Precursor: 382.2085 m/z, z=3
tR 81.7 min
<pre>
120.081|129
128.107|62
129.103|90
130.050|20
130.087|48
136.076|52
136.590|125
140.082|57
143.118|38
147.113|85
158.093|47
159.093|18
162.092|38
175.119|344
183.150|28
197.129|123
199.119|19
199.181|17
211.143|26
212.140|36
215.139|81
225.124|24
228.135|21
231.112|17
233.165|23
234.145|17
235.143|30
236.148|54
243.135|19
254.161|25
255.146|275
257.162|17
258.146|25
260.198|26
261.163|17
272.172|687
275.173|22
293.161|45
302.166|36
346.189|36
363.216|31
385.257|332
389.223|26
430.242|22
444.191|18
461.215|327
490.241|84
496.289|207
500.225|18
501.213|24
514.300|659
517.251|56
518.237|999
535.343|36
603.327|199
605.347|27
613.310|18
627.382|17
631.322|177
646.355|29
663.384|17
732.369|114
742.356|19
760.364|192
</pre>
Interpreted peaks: 175.12 (y1) | 272.17 (y2) | 136.59 (y2++) | 385.26 (y3) | 514.30 (y4) | 627.38 (y5) | 199.12 (b1) | 346.19 (b2) | 461.22 (b3) | 231.11 (b3++) | 518.24 (b4) | 631.32 (b5) | 760.36 (b6) | 158.09 (y1-NH3) | 254.16 (y2-H2O) | 255.15 (y2-NH3) | 496.29 (y4-H2O) | 444.19 (b3-NH3) | 500.23 (b4-H2O) | 501.21 (b4-NH3) | 613.31 (b5-H2O) | 742.36 (b6-H2O) | 490.24 (a4) | 603.33 (a5) | 732.37 (a6) | 183.15 (internal IP-CO) | 211.14 (internal IP) | 215.14 (internal IE-CO) | 225.12 (internal IE-H2O) | 243.14 (internal IE) | 120.08 (imm(F))
Putative peptide: [Acetyl]-RFDGIEIPR [90%]
Formula: C51H81N15O15
Calculated monoisotopic mass: 1143.6037 Da
Mass error: +0.0 ppm
Neutral mass: 1143.604 Da
Order taken from the database: none

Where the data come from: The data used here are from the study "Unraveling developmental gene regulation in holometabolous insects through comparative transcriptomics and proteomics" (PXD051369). The sample analysed here came from Bombyx mori. Conditions of this sample: material: whole animal; time: pupa, day 3 post-pupation; stage: pupa. Proteolytic enzyme: trypsin. Data were collected with HCD fragmentation on Orbitrap Exploris 480.